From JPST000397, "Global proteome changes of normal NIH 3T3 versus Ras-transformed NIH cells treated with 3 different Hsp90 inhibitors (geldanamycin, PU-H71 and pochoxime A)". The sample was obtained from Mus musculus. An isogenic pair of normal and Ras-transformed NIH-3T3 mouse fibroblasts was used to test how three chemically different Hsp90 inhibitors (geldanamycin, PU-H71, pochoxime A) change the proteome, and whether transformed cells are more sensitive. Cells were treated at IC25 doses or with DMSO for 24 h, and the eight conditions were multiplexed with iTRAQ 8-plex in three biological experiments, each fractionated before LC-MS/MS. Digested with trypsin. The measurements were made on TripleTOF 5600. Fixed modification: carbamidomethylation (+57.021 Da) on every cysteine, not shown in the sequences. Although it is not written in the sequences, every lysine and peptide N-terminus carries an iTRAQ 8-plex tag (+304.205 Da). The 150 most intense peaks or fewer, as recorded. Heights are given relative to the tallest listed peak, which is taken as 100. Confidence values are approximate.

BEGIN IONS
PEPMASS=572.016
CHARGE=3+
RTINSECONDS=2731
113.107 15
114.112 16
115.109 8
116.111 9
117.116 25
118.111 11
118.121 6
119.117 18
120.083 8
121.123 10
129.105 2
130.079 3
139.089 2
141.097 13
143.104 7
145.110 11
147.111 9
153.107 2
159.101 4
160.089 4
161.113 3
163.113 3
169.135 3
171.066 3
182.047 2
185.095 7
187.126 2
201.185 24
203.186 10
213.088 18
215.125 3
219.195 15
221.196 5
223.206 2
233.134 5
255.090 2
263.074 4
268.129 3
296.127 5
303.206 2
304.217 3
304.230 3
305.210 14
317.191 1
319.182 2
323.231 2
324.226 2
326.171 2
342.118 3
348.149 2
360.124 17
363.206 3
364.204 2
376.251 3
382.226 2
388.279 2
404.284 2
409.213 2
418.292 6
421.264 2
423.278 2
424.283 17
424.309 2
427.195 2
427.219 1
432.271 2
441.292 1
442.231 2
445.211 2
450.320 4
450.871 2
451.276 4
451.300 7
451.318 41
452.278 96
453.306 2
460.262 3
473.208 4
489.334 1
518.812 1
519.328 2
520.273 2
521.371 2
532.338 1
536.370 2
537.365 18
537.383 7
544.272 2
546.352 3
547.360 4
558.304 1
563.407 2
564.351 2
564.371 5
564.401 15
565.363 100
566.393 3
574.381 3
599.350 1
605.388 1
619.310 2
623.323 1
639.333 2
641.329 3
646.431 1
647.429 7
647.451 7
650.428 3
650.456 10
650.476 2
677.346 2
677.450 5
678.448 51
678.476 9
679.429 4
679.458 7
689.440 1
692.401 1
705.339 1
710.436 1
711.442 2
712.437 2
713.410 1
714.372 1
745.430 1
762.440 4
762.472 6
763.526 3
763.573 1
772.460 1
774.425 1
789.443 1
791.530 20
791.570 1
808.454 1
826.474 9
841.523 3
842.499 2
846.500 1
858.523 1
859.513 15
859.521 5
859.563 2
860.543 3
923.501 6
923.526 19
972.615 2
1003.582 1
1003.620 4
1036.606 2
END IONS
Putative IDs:
  FLILPDM(ox)LK - 0.99
Calculated monoisotopic mass: 1713.0360 Da | Matched intensity: 58% | Organism: Mus musculus | Measured neutral mass: 1713.026 Da
Marked peaks:
ion	m/z
b2	565.363
b1	452.278
b3	678.448
y1	451.318
tag reporter	117.116
b4	791.530
y5	923.526
tag reporter	119.117
int PD	213.088
a2	537.365
a1	424.283
int PDM(ox)	360.124
tag reporter	114.112
tag reporter	113.107
y2	564.401
intact tag	305.210
tag reporter	118.111
a3	650.456
y4	826.474
tag reporter	116.111
tag reporter	115.109
tag reporter	118.121
y5-CH4SO	859.521
b6	1003.620
b2-H2O	547.360
int LPDM(ox)	473.208
y3	711.442
int LPD	326.171
int ILP	324.226
y6	1036.606
y6^2+	518.812
y4-H2O	808.454